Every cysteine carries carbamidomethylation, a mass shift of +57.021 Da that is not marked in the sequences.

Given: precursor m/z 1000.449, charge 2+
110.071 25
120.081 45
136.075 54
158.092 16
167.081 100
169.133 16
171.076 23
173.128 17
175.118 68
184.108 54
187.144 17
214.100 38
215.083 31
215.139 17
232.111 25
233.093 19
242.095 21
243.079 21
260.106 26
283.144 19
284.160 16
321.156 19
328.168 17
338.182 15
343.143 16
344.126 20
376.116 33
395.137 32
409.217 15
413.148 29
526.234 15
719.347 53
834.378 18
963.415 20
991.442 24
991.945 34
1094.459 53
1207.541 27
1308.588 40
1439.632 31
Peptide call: QMTSLMTIMEDYFAYR
Posterior probability: 99%
Matched intensity: 66% | Source protein: SWI/SNF-related matrix-associated actin-dependent regulator of chromatin subfamily A member 4 (SMARCA4, P51532) | Location: 1104-1119 | Protein's organism: Homo sapiens | Precursor neutral mass: 1998.883 Da | Cleavage: one end was not made by the enzyme | Residues the ladder does not order: Q1-M2, T3-L5, Y12-F13
Identified fragments: 120.081 [immonium F], 136.075 [immonium Y], 158.092 [y1-NH3], 175.118 [y1], 187.144 [int. TI-CO], 215.083 [int. MT-H2O], 215.139 [int. TI], 232.111 [a2], 233.093 [int. MT], 242.095 [b2-H2O], 243.079 [b2-NH3], 260.106 [b2], 321.156 [y2-NH3], 338.182 [y2], 343.143 [b3-H2O], 344.126 [b3-NH3], 376.116 [int. MED], 409.217 [y3], 719.347 [y5], 834.378 [y6], 963.415 [y7], 991.442 [precursor-H2O^2], 991.945 [precursor-NH3^2], 1094.459 [y8], 1207.541 [y9], 1308.588 [y10], 1439.632 [y11]

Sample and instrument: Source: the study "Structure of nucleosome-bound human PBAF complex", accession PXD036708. The origin of the sample is Homo sapiens. Conditions of this sample: strain: Expi293F; material: purified recombinant PBAF complex bound to acetylated nucleosome; treatment: DSS cross-linking with ADP-BeF3. The digesting enzyme was trypsin. Which instrument and fragmentation? Q Exactive and HCD.